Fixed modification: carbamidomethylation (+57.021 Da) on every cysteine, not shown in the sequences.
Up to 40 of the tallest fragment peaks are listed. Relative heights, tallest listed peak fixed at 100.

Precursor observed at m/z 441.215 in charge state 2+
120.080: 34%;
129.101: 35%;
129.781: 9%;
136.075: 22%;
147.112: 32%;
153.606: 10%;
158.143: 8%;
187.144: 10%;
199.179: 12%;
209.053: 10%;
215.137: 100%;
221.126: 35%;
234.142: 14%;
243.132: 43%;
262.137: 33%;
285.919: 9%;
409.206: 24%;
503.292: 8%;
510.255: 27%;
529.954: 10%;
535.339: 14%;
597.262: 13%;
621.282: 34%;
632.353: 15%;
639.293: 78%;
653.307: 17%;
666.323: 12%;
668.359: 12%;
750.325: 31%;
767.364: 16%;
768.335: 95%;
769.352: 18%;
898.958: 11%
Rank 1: LEETFDK
Reliability: very high, 99%
Could also be: none found
Mods: none; Elemental formula: C39H60N8O15; Backbone bonds with an ion: 6 of 6; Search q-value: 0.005; Precursor neutral mass: 880.415 Da
Identified fragments:
y1 +K 147.112
y2 +D 262.137
y3 +F 409.206
y4 +T 510.255
y5 +E 639.293
y6 +E 768.335
b2 +LE 243.132
y1-H2O 129.101
y5-H2O 621.282
y6-H2O 750.325
a2 215.137
F immonium 120.080

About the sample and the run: Proteins were cut into peptides with trypsin. Instrument: Orbitrap Exploris 480, HCD.